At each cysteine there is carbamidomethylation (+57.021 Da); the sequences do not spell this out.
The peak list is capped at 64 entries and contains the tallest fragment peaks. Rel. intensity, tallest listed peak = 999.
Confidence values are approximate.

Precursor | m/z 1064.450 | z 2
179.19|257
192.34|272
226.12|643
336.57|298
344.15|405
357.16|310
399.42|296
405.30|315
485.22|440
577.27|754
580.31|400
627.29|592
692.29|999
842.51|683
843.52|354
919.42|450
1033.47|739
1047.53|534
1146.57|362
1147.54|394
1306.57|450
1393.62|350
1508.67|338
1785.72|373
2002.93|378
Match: DDIYNNSCINNIDNSNSR (confidence 0.90)
Molecular formula: C83H130N28O36S
Intensity explained: 40%
Bond coverage: 8 of 17
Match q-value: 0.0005
Residues whose order the peaks leave open: D1-I3, Y4-N6, N11-I12, N14-R18
Fragment matches: {"b(3)": 344.15, "y(5)": 577.27, "y(6)": 692.29, "y(8)": 919.42, "y(9)": 1033.47, "y(10)": 1146.57, "y(11)": 1306.57, "y(12)": 1393.62}

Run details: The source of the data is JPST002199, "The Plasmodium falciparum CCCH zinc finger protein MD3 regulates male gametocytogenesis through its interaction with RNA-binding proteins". BioID proximity labelling in gametocytes, streptavidin enrichment of biotinylated proteins, then LC-MS/MS proteomics. Sample conditions: organism: Plasmodium falciparum. Digest: trypsin. Note that fragmentation was by HCD.